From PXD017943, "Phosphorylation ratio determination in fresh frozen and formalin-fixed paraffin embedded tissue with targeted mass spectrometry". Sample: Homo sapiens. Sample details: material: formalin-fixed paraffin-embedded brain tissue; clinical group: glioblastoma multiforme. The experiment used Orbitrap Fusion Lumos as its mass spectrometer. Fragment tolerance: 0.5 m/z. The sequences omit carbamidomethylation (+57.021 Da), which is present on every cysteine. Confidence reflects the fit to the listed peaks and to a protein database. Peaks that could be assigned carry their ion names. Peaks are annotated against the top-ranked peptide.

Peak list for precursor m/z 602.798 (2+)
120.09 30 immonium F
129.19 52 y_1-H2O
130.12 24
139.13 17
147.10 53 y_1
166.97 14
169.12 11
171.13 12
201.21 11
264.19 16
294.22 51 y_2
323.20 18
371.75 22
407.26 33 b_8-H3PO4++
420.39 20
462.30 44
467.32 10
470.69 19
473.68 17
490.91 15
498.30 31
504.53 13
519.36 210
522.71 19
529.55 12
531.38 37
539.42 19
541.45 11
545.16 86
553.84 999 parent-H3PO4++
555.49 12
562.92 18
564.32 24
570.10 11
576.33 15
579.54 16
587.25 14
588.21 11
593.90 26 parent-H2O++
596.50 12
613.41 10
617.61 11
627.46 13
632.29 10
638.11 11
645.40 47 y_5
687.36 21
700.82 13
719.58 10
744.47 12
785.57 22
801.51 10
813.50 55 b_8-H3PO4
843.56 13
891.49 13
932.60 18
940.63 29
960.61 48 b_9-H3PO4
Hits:
  SGKMRALS(+79.97)FK, probability 80%
  S(+79.97)GKMRALSFK, probability 20%
The fragments leave the site open.
Organism: Homo sapiens; Neutral mass: 1203.581 Da